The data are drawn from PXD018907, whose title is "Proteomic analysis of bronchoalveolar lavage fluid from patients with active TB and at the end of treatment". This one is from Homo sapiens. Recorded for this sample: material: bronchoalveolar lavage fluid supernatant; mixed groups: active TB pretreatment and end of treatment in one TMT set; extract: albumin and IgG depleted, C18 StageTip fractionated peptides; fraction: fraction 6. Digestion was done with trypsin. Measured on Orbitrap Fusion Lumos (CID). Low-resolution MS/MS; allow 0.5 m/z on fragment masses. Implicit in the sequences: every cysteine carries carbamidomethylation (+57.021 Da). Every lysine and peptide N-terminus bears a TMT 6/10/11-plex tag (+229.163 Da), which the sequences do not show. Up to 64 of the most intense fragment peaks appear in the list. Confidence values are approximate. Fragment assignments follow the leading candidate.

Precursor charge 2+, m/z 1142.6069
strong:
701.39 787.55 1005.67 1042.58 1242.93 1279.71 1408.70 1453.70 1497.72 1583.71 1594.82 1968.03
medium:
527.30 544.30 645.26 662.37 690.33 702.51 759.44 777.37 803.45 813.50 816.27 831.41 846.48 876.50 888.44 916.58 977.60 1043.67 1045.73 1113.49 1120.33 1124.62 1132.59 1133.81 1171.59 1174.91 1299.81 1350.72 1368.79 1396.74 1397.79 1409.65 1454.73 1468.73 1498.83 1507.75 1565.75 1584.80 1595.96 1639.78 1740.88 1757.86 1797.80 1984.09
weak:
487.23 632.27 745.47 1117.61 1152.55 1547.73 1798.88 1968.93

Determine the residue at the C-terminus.
Arginine, R.

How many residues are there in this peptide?
Residues: 18.

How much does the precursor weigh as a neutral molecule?
The value is 2283.199 Da, the product of (m/z − 1.00728) and 2.

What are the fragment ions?
b3 (527.30); a4 (662.37); b4 or y6 (690.33); y13-H2O^2 (745.47); b5-H2O (759.44); b5 (777.37); y7 (787.55); b6 (876.50); y8 (916.58); a7 (977.60); b7 (1005.67); y9 (1045.73); a8 (1124.62); y10 (1132.59); b8 (1152.55); y11 (1279.71); b10-H2O (1350.72); b10 (1368.79); y12 (1408.70); y12+i (1409.65); b11 (1497.72); b11+i (1498.83); y13 (1507.75); y14 (1594.82); y14+i (1595.96); y15-NH3 (1740.88); y15 (1757.86); b14 (1798.88); y17 (1968.03); y17+i (1968.93)

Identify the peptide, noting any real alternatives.
SPLYSVEFSEEPFGVIVR
Posterior probability: 0.99

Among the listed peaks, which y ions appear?
y7, y8, y9, y10, y11, y12, y13, y14, y15 and y17.